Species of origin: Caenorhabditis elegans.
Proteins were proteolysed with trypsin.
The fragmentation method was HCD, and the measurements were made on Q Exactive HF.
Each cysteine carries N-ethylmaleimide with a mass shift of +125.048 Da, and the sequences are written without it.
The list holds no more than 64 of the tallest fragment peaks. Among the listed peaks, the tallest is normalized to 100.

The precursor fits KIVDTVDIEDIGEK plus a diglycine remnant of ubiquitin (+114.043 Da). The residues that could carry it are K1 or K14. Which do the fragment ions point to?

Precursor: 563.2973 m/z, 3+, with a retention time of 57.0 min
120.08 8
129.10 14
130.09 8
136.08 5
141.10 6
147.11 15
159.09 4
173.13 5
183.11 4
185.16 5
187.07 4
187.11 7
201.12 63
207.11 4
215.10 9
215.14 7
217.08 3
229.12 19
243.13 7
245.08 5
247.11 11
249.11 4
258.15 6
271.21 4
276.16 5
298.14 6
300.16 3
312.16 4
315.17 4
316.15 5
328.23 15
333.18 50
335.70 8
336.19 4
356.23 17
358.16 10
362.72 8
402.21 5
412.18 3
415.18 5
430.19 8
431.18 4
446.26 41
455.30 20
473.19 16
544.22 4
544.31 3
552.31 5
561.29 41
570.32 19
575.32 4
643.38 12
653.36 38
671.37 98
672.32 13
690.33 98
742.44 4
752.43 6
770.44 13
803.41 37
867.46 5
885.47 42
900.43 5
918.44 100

The site turns out to be K1: K(gg)IVDTVDIEDIGEK. When tested against b5+ at 671.37, y6+ at 690.33 and y8+ at 918.44, the placement at K1 holds and the placement at K14 does not.

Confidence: firm, 99%
Peak assignments:
ion	m/z
y1-H2O+	129.10
y1-NH3+	130.09
y1+	147.11
int TV-CO	173.13
int TV-H2O	183.11
int GE	187.07
int VD-CO	187.11
int TV	201.12
int VD	215.10
int IE-CO	215.14
int DT	217.08
int DI	229.12
int IE	243.13
int ED	245.08
y2-H2O+	258.15
y2+	276.16
int IGE	300.16
y3-H2O+	315.17
y3-NH3+	316.15
a2+	328.23
y3+	333.18
b5++	336.19
b2+	356.23
int DIE	358.16
y7++	402.21
int EDIG	415.18
int DTVD	431.18
y4+	446.26
b3+	455.30
int DIED	473.19
b4-H2O+	552.31
y5+	561.29
b4+	570.32
a5+	643.38
b5-H2O+	653.36
b5+	671.37
y6-H2O+	672.32
y6+	690.33
a6+	742.44
b6-H2O+	752.43
b6+	770.44
y7+	803.41
b7-H2O+	867.46
b7+	885.47
y8-H2O+	900.43
y8+	918.44